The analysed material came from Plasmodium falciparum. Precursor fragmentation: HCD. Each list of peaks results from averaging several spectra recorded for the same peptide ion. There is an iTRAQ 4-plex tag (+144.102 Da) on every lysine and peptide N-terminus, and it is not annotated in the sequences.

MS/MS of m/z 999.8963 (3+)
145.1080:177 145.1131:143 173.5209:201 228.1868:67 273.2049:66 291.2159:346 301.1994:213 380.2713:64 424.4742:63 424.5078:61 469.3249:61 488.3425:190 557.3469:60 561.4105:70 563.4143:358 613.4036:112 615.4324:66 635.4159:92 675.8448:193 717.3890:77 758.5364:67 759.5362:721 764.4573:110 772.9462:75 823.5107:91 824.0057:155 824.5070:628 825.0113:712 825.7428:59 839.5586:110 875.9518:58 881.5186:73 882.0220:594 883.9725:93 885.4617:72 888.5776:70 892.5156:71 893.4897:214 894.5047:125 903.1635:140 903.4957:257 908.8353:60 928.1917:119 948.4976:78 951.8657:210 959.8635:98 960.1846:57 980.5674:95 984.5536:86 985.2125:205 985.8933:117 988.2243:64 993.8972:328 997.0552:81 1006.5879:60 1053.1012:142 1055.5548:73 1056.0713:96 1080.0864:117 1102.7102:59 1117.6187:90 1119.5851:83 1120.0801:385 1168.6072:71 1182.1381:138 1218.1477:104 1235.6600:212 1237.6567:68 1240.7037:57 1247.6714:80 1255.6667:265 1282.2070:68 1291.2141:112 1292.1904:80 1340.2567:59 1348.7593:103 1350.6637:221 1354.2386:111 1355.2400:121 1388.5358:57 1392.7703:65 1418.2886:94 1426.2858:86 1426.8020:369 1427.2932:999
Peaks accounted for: 291.2159 is y1, 563.4143 is y2, 759.5362 is y4, 380.2713 is y4++, 888.5776 is y5, 1102.7102 is y7, 824.5070 is y11++, 882.0220 is y12++, 1053.1012 is y15++, 1117.6187 is y16++, 1182.1381 is y17++, 1255.6667 is y18++, 928.1917 is y19+++, 488.3425 is b2, 635.4159 is b3, 764.4573 is b4, 893.4897 is b5, 1006.5879 is b6, 1235.6600 is b8, 675.8448 is b9++, 883.9725 is b12++, 948.4976 is b13++, 1055.5548 is b15++, 1120.0801 is b16++, 1168.6072 is b17++, 1218.1477 is b18++, 1354.2386 is b19++, 273.2049 is y1-H2O, 993.8972 is precursor-H2O+++, 469.3249 is int(PVK), 145.1080 is whole tag, 825.0113 is y11++ isotope, 894.5047 is b5 isotope, 1056.0713 is b15++ isotope
Assignment: AKFEELNDDLFRETLEPVKK (almost certain, 99%)
Modifications: only the fixed ones; Formula: C125[13C]12H221N31[15N]4O39; Monoisotopic mass: 2996.6670 Da